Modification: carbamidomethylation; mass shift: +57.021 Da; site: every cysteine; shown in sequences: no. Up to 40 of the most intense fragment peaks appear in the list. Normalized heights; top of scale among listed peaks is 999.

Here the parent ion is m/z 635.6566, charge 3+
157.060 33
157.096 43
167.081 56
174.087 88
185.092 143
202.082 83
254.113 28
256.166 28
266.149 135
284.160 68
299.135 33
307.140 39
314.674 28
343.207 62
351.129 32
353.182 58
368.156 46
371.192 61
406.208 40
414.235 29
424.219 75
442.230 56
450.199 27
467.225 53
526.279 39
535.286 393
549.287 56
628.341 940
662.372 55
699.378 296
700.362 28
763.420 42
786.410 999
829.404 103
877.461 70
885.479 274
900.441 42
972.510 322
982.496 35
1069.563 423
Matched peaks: y5 (549.29); y6 +L (662.37); y7 +T (763.42); y8 +N (877.46); b7 (700.36); b8 +E (829.40); b9 +A (900.44)
Ranked matches:
1. KVQAESGEAQNTLTAETK	fairly confident
Modified residues: none
Calculated monoisotopic mass: 1903.9487 Da
Mass error: -0.4 ppm
Explained intensity: 7%
Backbone bonds with an ion: 7 of 17
Protein match: Small ribosomal subunit protein eS1 (RPS3A, A0A125YZM9)
Residues: 241-258
Probably mixed in: NSPSVSAPSTPAR, 2+, precursor 635.82. Ions: b2 (202.08); b3 (299.14); y3 (343.21); y6 (628.34); y7 (699.38); y8 (786.41); y9 (885.48); y10 (972.51); y11 (1069.56)

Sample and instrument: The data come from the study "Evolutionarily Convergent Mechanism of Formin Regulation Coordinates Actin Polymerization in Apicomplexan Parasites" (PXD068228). Source species: Toxoplasma gondii ME49. Experimental condition: strain: ME49; extract: in-gel tryptic digest. The peptides come from proteins digested with trypsin. Run on Orbitrap Eclipse.